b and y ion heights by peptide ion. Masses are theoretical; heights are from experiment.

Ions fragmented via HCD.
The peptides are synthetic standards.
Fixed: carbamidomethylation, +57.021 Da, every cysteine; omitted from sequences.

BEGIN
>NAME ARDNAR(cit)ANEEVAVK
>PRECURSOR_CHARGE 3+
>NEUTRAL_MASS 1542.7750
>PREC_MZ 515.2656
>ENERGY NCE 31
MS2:
1. 528.253  1.000 (b5)
2. 859.452  0.650 (y8)
3. 788.415  0.560 (y7)
4. 674.372  0.440 (y6)
5. 317.218  0.380 (y3)
6. 147.113  0.350 (y1)
7. 416.287  0.330 (y4)
8. 457.215  0.330 (b4)
9. 545.329  0.200 (y5)
10. 246.181  0.170 (y2)
11. 685.338  0.160 (b6)
12. 343.172  0.140 (b3)
13. 614.289  0.090 (b11^2)
14. 756.375  0.080 (b7)
15. 870.418  0.080 (b8)
16. 649.808  0.060 (b12^2)
17. 394.711  0.050 (y7^2)
18. 264.630  0.040 (b5^2)
19. 430.230  0.040 (y8^2)
20. 564.755  0.040 (b10^2)
21. 228.146  0.030 (b2)
22. 378.691  0.020 (b7^2)
23. 699.342  0.020 (b13^2)
END

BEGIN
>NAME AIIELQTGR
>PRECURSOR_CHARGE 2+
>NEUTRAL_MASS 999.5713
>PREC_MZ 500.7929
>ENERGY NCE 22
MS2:
1. 408.732  1.000 (y7^2)
2. 185.128  0.590 (b2)
3. 816.457  0.570 (y7)
4. 703.373  0.450 (y6)
5. 574.331  0.340 (y5)
6. 461.247  0.270 (y4)
7. 298.213  0.210 (b3)
8. 427.255  0.190 (b4)
9. 333.188  0.120 (y3)
10. 540.339  0.070 (b5)
11. 232.140  0.060 (y2)
12. 465.274  0.040 (y8^2)
13. 668.398  0.020 (b6)
14. 175.119  0.010 (y1)
15. 287.669  0.010 (y5^2)
16. 769.445  0.010 (b7)
END

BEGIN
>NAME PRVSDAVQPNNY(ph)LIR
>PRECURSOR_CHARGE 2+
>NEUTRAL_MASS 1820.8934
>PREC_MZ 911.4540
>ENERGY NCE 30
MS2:
1. 853.453  1.000 (b8)
2. 555.289  0.970 (b5)
3. 1267.620  0.830 (y10)
4. 969.455  0.780 (y7)
5. 175.119  0.340 (y1)
6. 725.394  0.300 (b7)
7. 254.161  0.170 (b2)
8. 1568.747  0.130 (y13)
9. 1196.582  0.120 (y9)
10. 626.326  0.070 (b6)
11. 711.314  0.050 (b12^2)
12. 1469.678  0.050 (y12)
13. 1647.789  0.050 (b14)
14. 353.230  0.040 (b3)
END

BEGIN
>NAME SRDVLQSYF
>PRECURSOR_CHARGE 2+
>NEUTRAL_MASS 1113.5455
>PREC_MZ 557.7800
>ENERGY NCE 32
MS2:
1. 786.410  1.000 (b7)
2. 166.086  0.920 (y1)
3. 699.378  0.720 (b6)
4. 571.320  0.560 (b5)
5. 949.474  0.410 (b8)
6. 329.150  0.320 (y2)
7. 458.236  0.240 (b4)
8. 393.709  0.100 (b7^2)
9. 359.167  0.080 (b3)
10. 350.193  0.070 (b6^2)
11. 756.393  0.050 (y6)
12. 286.164  0.040 (b5^2)
13. 244.140  0.020 (b2)
14. 416.182  0.020 (y3)
END

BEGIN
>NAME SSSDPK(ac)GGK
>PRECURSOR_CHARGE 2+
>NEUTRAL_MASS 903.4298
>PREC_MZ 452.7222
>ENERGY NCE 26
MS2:
1. 528.314  1.000 (y5)
2. 730.373  0.900 (y7)
3. 175.071  0.530 (b2)
4. 643.341  0.260 (y6)
5. 264.661  0.190 (y5^2)
6. 147.113  0.150 (y1)
7. 261.156  0.140 (y3)
8. 377.130  0.100 (b4)
9. 409.206  0.100 (y8^2)
10. 365.690  0.090 (y7^2)
11. 817.405  0.090 (y8)
12. 431.261  0.060 (y4)
13. 204.134  0.020 (y2)
14. 322.174  0.020 (y6^2)
15. 262.103  0.010 (b3)
END

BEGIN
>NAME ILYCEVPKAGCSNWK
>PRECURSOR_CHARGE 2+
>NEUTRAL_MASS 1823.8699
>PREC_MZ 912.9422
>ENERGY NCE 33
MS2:
1. 1047.504  1.000 (y9)
2. 227.175  0.220 (b2)
3. 799.858  0.180 (y13^2)
4. 822.356  0.150 (y7)
5. 751.319  0.130 (y6)
6. 1146.572  0.130 (y10)
7. 333.192  0.080 (y2)
8. 856.400  0.080 (y14^2)
9. 1435.646  0.080 (y12)
10. 390.239  0.070 (b3)
11. 718.326  0.070 (y12^2)
12. 679.312  0.060 (b5)
13. 950.451  0.060 (y8)
14. 1275.615  0.060 (y11)
15. 147.113  0.040 (y1)
16. 534.267  0.040 (y4)
17. 778.380  0.040 (b6)
18. 524.256  0.020 (y9^2)
19. 694.298  0.020 (y5)
20. 1598.709  0.020 (y13)
21. 550.269  0.010 (b4)
22. 1492.692  0.010 (b13)
END

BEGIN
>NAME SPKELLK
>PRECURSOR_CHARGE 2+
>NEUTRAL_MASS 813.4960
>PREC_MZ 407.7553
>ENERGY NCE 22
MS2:
1. 668.398  1.000 (b6)
2. 364.239  0.960 (y6^2)
3. 147.113  0.900 (y1)
4. 630.419  0.440 (y5)
5. 315.713  0.410 (y5^2)
6. 555.314  0.380 (b5)
7. 185.092  0.260 (b2)
8. 442.230  0.190 (b4)
9. 502.324  0.150 (y4)
10. 260.197  0.120 (y2)
11. 373.281  0.100 (y3)
12. 727.471  0.060 (y6)
13. 313.187  0.040 (b3)
END

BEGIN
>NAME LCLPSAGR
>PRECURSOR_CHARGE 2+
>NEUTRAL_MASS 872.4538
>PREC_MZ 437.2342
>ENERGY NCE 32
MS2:
1. 487.262  1.000 (y5)
2. 600.346  0.470 (y6)
3. 274.122  0.390 (b2)
4. 760.377  0.130 (y7)
5. 244.135  0.090 (y5^2)
6. 390.210  0.070 (y4)
7. 175.119  0.050 (y1)
8. 303.178  0.020 (y3)
9. 387.206  0.020 (b3)
END

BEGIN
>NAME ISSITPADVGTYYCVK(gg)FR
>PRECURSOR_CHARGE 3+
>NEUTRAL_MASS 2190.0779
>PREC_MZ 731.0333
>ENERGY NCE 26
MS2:
1. 845.406  1.000 (y13^2)
2. 895.930  0.610 (y14^2)
3. 1149.551  0.280 (y7)
4. 201.123  0.250 (b2)
5. 575.279  0.250 (y7^2)
6. 823.424  0.240 (y5)
7. 986.488  0.230 (y6)
8. 1307.620  0.210 (y9)
9. 1039.504  0.170 (y17^2)
10. 995.988  0.110 (y16^2)
11. 322.187  0.100 (y2)
12. 564.325  0.100 (y3)
13. 175.119  0.080 (y1)
14. 502.287  0.080 (b5)
15. 663.394  0.080 (y4)
16. 288.155  0.070 (b3)
17. 1205.605  0.060 (b12)
18. 1250.599  0.060 (y8)
19. 796.880  0.050 (y12^2)
20. 935.456  0.050 (b16^2)
21. 412.216  0.040 (y5^2)
22. 493.747  0.040 (y6^2)
23. 785.404  0.040 (b8)
24. 1406.688  0.040 (y10)
25. 1689.805  0.040 (y13)
26. 654.314  0.030 (y9^2)
END

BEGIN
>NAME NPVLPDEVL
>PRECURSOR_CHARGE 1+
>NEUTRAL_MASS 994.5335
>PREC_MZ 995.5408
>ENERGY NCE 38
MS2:
1. 311.171  1.000 (b3)
2. 212.103  0.480 (b2)
3. 424.255  0.070 (b4)
4. 572.293  0.050 (y5)
5. 132.102  0.030 (y1)
6. 231.170  0.020 (y2)
7. 685.377  0.010 (y6)
END

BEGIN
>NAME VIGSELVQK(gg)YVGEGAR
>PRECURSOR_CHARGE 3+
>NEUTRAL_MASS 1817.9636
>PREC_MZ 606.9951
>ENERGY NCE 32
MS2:
1. 489.242  1.000 (y5)
2. 751.373  0.740 (y7)
3. 1121.570  0.640 (y9)
4. 588.310  0.600 (y6)
5. 993.511  0.440 (y8)
6. 213.160  0.350 (b2)
7. 1220.638  0.280 (y10)
8. 803.913  0.260 (y14^2)
9. 303.178  0.250 (y3)
10. 486.256  0.220 (b5)
11. 561.289  0.110 (y9^2)
12. 610.823  0.110 (y10^2)
13. 432.220  0.090 (y4)
14. 175.119  0.070 (y1)
15. 599.340  0.070 (b6)
16. 667.365  0.070 (y11^2)
17. 270.181  0.060 (b3)
18. 497.259  0.060 (y8^2)
19. 860.455  0.060 (y15^2)
20. 775.402  0.050 (y13^2)
21. 1333.722  0.050 (y11)
22. 698.408  0.030 (b7)
23. 731.886  0.030 (y12^2)
24. 246.156  0.020 (y2)
25. 826.467  0.020 (b8)
26. 1231.668  0.020 (b10)
27. 357.213  0.010 (b4)
END